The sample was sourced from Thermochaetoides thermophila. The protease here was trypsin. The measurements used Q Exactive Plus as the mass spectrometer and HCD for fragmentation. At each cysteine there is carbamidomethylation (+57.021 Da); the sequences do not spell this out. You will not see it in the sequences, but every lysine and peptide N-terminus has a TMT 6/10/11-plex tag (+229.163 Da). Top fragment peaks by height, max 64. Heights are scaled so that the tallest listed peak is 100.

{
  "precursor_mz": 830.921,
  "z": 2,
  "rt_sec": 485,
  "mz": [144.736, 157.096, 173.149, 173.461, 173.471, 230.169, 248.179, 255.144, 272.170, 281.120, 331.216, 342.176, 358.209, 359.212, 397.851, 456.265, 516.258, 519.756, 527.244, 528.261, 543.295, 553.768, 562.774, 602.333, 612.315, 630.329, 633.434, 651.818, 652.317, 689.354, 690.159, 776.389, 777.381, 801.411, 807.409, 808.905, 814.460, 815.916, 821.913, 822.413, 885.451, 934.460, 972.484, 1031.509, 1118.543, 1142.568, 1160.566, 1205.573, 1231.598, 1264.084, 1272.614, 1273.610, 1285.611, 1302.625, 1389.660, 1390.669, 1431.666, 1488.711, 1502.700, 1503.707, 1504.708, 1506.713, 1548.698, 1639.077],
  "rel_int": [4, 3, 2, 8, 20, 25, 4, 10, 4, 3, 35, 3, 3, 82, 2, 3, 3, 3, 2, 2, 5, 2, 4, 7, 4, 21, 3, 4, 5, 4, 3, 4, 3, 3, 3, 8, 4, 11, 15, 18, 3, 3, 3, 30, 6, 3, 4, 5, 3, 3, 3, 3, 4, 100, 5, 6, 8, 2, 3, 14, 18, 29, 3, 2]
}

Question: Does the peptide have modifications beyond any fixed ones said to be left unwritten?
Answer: No modifications to list.

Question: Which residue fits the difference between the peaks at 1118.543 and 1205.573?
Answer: Delta = 87.030; match: serine (S) (residue mass 87.032).

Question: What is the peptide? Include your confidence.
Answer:
  EPSSPGTSTSAASPR [0.99]

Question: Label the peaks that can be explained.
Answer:
230.169	whole tag
255.144	y2-NH3
272.170	y2
331.216	a1
342.176	y3-NH3
359.212	b1
456.265	b2
516.258	y11++
527.244	internal-PSSPGT
543.295	b3
602.333	a4
612.315	b4-H2O
630.329	b4
651.818	y14++
652.317	y14++ iso1
689.354	y7
776.389	y8
821.913	p-H2O++
822.413	p-NH3++
885.451	b7
934.460	y10
972.484	b8
1031.509	y11
1118.543	y12
1160.566	b10
1205.573	y13
1231.598	b11
1285.611	y14-NH3
1302.625	b12
1389.660	b13
1390.669	b13 iso1

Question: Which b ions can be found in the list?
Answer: b1, b2, b3, b4, b7, b8, b10, b11, b12 and b13.

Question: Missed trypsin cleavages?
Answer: Missed cleavages: none.

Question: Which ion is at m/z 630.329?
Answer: The m/z 630.329 peak is b4, meaning the first 4 residues (EPSS), charge 1+.

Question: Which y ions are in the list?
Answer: y2, y7, y8, y10, y11, y12, y13 and y14.